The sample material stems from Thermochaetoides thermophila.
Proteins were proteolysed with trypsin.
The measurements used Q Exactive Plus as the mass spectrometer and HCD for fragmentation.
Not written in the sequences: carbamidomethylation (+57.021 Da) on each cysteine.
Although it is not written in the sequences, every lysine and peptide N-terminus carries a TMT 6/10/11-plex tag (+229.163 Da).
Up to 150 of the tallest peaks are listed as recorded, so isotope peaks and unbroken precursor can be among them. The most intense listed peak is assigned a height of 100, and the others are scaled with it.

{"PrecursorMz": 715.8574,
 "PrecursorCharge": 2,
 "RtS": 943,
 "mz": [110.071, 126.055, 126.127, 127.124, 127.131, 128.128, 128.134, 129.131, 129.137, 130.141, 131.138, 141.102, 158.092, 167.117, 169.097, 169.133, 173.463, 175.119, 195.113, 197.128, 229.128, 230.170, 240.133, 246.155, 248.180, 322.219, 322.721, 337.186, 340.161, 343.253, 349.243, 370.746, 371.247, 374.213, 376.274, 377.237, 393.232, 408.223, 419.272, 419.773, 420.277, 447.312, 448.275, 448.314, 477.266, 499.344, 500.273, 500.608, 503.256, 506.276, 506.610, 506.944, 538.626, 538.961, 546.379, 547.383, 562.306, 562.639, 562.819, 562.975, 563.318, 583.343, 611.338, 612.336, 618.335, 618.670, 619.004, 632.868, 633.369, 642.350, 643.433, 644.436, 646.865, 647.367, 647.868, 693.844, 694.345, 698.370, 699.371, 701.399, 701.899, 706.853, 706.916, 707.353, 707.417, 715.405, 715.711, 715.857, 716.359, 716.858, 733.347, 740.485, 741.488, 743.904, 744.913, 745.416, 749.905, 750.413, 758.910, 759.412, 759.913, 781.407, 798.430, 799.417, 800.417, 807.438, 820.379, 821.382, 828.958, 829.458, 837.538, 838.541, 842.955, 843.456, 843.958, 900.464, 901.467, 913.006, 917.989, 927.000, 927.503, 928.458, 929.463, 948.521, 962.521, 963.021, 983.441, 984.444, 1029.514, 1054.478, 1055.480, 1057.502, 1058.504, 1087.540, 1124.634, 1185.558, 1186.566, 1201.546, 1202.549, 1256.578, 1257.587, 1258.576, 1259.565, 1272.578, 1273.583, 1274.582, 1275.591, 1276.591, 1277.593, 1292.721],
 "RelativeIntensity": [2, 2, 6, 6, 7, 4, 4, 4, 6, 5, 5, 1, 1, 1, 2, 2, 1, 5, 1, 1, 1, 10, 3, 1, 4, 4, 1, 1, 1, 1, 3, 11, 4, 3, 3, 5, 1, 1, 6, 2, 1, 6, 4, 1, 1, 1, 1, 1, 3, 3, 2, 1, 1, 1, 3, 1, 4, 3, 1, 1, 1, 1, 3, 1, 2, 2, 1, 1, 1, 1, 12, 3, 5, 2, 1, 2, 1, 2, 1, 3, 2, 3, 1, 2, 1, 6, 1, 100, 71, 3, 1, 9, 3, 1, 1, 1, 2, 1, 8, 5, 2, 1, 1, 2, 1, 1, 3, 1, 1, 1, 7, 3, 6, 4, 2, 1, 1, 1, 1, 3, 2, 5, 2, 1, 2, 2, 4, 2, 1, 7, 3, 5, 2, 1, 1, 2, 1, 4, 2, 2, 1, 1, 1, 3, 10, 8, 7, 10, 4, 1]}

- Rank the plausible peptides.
  FAYSTEEQAR
Confidence: near certain

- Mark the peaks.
  y1 175.12
y2 246.16
y3 374.21
y4 503.26
y6 733.35
y7 820.38
y8 983.44
y9 1054.48
b1 377.24
b2 448.28
b3 611.34
b4 698.37
b5 799.42
b6 928.46
b7 1057.50
b8 1185.56
y1-NH3 158.09
y2-NH3 229.13
b5-H2O 781.41
a1 349.24
a3 583.34
a6 900.46
a7 1029.51
parent-H2O(2+) 706.85
parent(2+) 715.86
tag ion 230.17
reporter ion 126.13
reporter ion 127.12
reporter ion 127.13
reporter ion 128.13
reporter ion 128.13
reporter ion 129.13
reporter ion 129.14
reporter ion 130.14
reporter ion 131.14
b3 13C 612.34
b4 13C 699.37
parent-H2O(2+) 13C 707.35
parent(2+) 13C 716.36
parent(2+) 13C2 716.86
b5 13C 800.42
y7 13C 821.38
a6 13C 901.47
b6 13C 929.46
y8 13C 984.44
y9 13C 1055.48
b7 13C 1058.50
b8 13C 1186.57